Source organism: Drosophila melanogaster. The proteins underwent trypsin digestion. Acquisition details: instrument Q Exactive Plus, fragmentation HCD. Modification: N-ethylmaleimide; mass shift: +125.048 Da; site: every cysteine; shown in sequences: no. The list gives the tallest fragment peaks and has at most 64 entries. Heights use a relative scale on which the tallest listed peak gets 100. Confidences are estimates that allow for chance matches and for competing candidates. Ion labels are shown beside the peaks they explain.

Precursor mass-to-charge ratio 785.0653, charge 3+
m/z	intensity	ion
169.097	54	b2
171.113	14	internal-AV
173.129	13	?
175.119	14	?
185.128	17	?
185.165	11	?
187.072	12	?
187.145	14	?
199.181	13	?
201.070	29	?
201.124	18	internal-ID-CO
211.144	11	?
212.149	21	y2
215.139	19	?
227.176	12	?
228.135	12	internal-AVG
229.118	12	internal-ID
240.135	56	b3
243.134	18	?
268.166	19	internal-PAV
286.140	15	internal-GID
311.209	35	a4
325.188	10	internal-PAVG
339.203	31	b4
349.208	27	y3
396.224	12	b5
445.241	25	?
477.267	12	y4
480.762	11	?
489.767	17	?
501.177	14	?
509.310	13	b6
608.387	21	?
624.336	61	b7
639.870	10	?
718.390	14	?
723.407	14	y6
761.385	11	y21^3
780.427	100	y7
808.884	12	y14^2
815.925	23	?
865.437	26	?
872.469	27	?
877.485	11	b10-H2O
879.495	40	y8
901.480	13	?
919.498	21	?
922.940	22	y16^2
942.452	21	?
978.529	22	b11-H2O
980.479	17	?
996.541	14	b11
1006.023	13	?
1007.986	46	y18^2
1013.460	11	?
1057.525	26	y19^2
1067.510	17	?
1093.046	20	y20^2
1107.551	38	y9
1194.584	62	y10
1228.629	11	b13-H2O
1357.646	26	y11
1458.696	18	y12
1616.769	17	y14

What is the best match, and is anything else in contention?
APAVGIDLGTTYSCVGVFQHGK[Label:13C(6)15N(2)] - 0.99